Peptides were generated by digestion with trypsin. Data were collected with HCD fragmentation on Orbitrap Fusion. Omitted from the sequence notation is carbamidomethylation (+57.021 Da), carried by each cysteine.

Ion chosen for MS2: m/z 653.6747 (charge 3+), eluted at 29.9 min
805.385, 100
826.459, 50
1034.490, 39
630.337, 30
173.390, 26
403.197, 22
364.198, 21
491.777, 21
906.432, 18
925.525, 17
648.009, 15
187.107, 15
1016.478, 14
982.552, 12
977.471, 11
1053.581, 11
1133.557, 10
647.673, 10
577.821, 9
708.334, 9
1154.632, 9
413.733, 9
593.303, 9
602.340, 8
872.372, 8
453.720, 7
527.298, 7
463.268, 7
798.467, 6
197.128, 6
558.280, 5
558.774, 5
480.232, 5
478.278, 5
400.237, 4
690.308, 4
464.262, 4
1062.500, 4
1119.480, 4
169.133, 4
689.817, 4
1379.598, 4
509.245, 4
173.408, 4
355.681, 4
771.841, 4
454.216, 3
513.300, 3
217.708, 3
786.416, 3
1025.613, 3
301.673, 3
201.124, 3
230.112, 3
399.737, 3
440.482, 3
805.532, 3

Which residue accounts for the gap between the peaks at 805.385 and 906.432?
Observed 101.047, residue mass 101.048, matched to threonine (T).

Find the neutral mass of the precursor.
1958.002 Da [(m/z − 1.00728) × 3].

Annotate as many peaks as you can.
464.262  y4
593.303  y5
708.334  y6
805.385  y7
403.197  y7^2+
906.432  y8
453.720  y8^2+
977.471  y9
1034.490  y10
1133.557  y11
630.337  b5
364.198  b6^2+
826.459  b7
413.733  b7^2+
925.525  b8
463.268  b8^2+
982.552  b9
491.777  b9^2+
1053.581  b10
527.298  b10^2+
1154.632  b11
577.821  b11^2+
480.232  y9-H2O^2+
1016.478  y10-H2O
558.280  y11-H2O^2+
558.774  y11-NH3^2+
355.681  b6-NH3^2+
602.340  a5
798.467  a7
647.673  prec-H2O^3+
169.133  internal-VP-CO
197.128  internal-VP
230.112  internal-GAT
648.009  prec-H2O^3+ isotope

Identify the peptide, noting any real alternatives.
YRPNVPVVGATPDEFAAR
Estimated probability: 0.99

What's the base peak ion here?
At m/z 805.385: y7, corresponding to the last 7 residues (PDEFAAR), charge 1+.

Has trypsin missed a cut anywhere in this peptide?
Zero.